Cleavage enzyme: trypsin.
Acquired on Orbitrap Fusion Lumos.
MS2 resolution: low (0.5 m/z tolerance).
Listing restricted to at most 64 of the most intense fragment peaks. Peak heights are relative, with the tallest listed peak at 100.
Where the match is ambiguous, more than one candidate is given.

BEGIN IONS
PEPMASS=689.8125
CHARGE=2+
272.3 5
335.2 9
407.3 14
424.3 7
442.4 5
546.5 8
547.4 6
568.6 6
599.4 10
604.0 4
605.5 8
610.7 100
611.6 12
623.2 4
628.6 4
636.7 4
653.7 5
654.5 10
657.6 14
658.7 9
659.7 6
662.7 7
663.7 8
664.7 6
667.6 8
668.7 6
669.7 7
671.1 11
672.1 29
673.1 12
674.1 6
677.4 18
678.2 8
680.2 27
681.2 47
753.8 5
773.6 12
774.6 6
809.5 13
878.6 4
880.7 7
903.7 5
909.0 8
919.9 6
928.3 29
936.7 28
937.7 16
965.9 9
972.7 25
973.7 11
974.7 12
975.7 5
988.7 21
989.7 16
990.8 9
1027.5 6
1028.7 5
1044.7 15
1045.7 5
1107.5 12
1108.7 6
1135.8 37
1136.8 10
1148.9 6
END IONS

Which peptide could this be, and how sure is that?
NEYYDM[+15.9949]IVSTK - 99%

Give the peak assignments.
335.2 y3, 809.5 y7, 972.7 y8, 1135.8 y9, 568.6 y9++, 407.3 b3, 1044.7 b8, 1027.5 b8-NH3, 681.2 precursor-H2O++, 973.7 y8 13C, 1028.7 b8-NH3 13C, 1045.7 b8 13C, 1136.8 y9 13C